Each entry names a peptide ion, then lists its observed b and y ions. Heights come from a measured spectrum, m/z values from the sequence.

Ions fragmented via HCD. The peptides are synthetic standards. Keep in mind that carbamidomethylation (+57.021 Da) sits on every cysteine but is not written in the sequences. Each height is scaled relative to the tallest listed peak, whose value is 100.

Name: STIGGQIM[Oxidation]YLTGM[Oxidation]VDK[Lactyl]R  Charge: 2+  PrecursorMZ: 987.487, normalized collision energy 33
175.119,30.49 "y1"
189.087,11.52 "b2"
302.171,3.28 "b3"
359.193,6.48 "b4"
375.235,100.00 "y2"
490.262,24.00 "y3"
544.273,10.77 "b6"
589.330,13.77 "y4"
657.357,4.63 "b7"
736.366,7.62 "y5"
793.387,34.06 "y6"
804.392,4.69 "b8"
894.435,55.52 "y7"
967.455,3.69 "b9"
1007.519,30.42 "y8"
1170.582,37.70 "y9"
1317.618,26.86 "y10"
1430.702,12.35 "y11"

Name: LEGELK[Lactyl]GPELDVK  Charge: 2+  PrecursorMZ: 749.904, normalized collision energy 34
147.113,10.61 "y1"
243.134,31.69 "b2"
246.181,17.35 "y2"
300.155,22.60 "b3"
361.208,11.85 "y3"
429.198,16.69 "b4"
474.292,10.05 "y4"
479.266,4.55 "y8++"
535.808,4.31 "y9++"
542.282,2.33 "b5"
603.335,1.50 "y5"
700.388,21.01 "y6"
742.398,3.18 "b6"
757.409,100.00 "y7"
896.472,2.10 "b8"
957.525,43.65 "y8"
1070.609,23.06 "y9"
1199.652,1.93 "y10"
1256.673,29.17 "y11"
1385.716,3.60 "y12"

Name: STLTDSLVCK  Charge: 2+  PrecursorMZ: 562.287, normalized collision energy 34
147.113,18.19 "y1"
189.087,38.62 "b2"
302.171,2.94 "b3"
307.143,94.34 "y2"
403.219,4.89 "b4"
406.212,30.86 "y3"
411.705,1.50 "y7++"
519.296,8.13 "y4"
606.328,32.15 "y5"
718.362,2.15 "b7"
721.355,52.10 "y6"
822.403,100.00 "y7"
935.487,49.78 "y8"
1036.534,1.69 "y9"

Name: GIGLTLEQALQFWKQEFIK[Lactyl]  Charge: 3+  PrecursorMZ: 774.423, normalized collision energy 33
110.071,31.88 "y1++"
171.113,100.00 "b2"
219.134,12.85 "y1"
228.134,28.93 "b3"
332.218,48.54 "y2"
341.218,37.72 "b4"
442.266,23.07 "b5"
555.350,19.38 "b6"
684.393,17.11 "b7"

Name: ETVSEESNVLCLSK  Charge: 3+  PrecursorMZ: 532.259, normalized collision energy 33
147.113,43.41 "y1"
231.098,17.57 "b2"
234.145,22.31 "y2"
254.133,6.37 "y4++"
310.675,8.08 "y5++"
330.166,22.95 "b3"
347.229,22.53 "y3"
417.198,5.85 "b4"
507.260,87.16 "y4"
546.241,4.65 "b5"
620.344,100.00 "y5"
675.283,7.10 "b6"
719.412,23.86 "y6"
762.315,12.09 "b7"
833.455,17.22 "y7"
920.487,16.00 "y8"
1049.530,7.46 "y9"

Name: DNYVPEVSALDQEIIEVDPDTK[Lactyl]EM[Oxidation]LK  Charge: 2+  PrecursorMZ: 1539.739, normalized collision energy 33
230.077,100.00 "b2"
393.140,86.43 "b3"
492.209,14.64 "b4"
536.275,13.54 "y4"
736.391,9.50 "y5"
837.439,22.00 "y6"
1049.518,76.81 "y8"
1164.545,25.46 "y9"
1392.656,13.16 "y11"
1505.740,16.53 "y12"

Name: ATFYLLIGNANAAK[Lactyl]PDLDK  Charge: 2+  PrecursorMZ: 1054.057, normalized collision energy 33
147.113,5.11 "y1"
262.140,7.41 "y2"
320.160,9.12 "b3"
375.224,12.30 "y3"
483.224,8.66 "b4"
490.251,4.04 "y4"
587.304,100.00 "y5"
596.308,12.95 "b5"
709.392,7.74 "b6"
787.420,17.99 "y6"
822.476,3.56 "b7"
858.457,9.36 "y7"
929.494,7.34 "y8"
1043.537,8.35 "y9"
1114.574,4.92 "y10"
1228.617,7.39 "y11"
1285.638,45.80 "y12"
1398.722,17.07 "y13"
1511.806,10.91 "y14"
1624.891,2.31 "y15"

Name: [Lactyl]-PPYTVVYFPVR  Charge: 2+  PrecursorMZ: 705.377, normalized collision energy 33
170.081,62.74 "b1"
175.119,9.14 "y1"
267.134,35.60 "b2"
274.187,0.80 "y2"
371.240,16.91 "y3"
430.197,8.18 "b3"
518.309,20.70 "y4"
531.245,8.15 "b4"
630.313,2.81 "b5"
681.372,34.03 "y5"
729.382,2.18 "b6"
780.440,59.62 "y6"
879.509,37.18 "y7"
980.556,38.01 "y8"
1143.620,18.96 "y9"
1240.672,100.00 "y10"

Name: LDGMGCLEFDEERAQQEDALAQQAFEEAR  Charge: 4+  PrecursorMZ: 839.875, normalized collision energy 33
175.119,26.83 "y1"
229.118,9.61 "b2"
246.156,27.17 "y2"
286.140,28.91 "b3"
375.199,20.02 "y3"
504.241,33.98 "y4"
525.254,4.46 "y9++"
617.315,12.59 "y11++"
634.232,7.55 "b6"
651.310,85.89 "y5"
722.347,100.00 "y6"
747.316,5.93 "b7"
812.343,7.18 "b14++"
850.405,67.63 "y7"
876.359,13.57 "b8"
876.372,13.57 "b15++"
940.401,7.29 "b16++"
978.464,52.93 "y8"
1049.501,36.50 "y9"
1062.436,24.19 "b18++"
1097.954,17.41 "b19++"
1167.533,4.47 "y20++"
1491.648,6.73 "b26++"
1623.678,4.69 "b14"
1751.736,4.51 "b15"

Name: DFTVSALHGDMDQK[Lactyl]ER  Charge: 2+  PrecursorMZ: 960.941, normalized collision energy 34
175.119,74.71 "y1"
263.103,42.24 "b2"
304.162,9.36 "y2"
364.150,33.52 "b3"
594.259,36.67 "y9++"
621.288,14.11 "b6"
632.336,54.00 "y4"
878.404,37.82 "y6"
993.431,10.96 "y7"
1050.452,100.00 "y8"
1187.511,77.88 "y9"
1289.547,14.27 "b12"
1300.595,32.71 "y10"
1458.664,34.13 "y12"